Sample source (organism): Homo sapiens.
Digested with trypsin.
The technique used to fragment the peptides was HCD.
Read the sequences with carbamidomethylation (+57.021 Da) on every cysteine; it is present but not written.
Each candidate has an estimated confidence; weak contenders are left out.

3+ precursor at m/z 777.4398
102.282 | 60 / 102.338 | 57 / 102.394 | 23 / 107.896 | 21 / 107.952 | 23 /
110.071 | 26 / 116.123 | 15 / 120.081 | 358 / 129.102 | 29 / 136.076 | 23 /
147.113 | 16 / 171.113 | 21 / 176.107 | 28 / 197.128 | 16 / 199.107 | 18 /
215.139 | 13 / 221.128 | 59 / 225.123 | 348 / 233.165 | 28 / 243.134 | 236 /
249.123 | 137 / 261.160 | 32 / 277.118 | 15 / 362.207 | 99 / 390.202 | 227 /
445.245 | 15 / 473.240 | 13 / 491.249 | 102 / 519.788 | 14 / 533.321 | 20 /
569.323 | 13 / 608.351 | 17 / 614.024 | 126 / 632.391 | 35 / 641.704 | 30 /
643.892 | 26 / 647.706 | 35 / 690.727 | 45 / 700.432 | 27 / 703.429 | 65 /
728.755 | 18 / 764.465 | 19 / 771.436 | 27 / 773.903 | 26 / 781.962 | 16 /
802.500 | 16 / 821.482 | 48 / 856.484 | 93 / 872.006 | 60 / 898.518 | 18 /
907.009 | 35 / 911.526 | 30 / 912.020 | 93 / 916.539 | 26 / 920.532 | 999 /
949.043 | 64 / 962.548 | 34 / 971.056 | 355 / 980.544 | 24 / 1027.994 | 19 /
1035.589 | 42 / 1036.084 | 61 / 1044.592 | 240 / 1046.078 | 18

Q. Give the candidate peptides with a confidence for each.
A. (ac)-SIFTPTNQIRLTNVAVVRMK (99%)

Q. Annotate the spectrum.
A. 147.113 y1; 533.321 y4; 632.391 y5; 703.429 y6; 802.500 y7; 916.539 y8; 643.892 y11(2+); 700.432 y12(2+); 764.465 y13(2+); 821.482 y14(2+); 872.006 y15(2+); 920.532 y16(2+); 971.056 y17(2+); 647.706 y17(3+); 1044.592 y18(2+); 243.134 b2; 390.202 b3; 491.249 b4; 129.102 y1-H2O; 911.526 y16-H2O(2+); 912.020 y16-NH3(2+); 962.548 y17-NH3(2+); 1035.589 y18-H2O(2+); 1036.084 y18-NH3(2+); 225.123 b2-H2O; 473.240 b4-H2O; 215.139 a2; 362.207 a3; 771.436 p-H2O(3+); 171.113 int. VA; 199.107 int. TP; 221.128 int. FT-CO; 233.165 int. IF-CO; 249.123 int. FT; 261.160 int. IF; 120.081 immonium F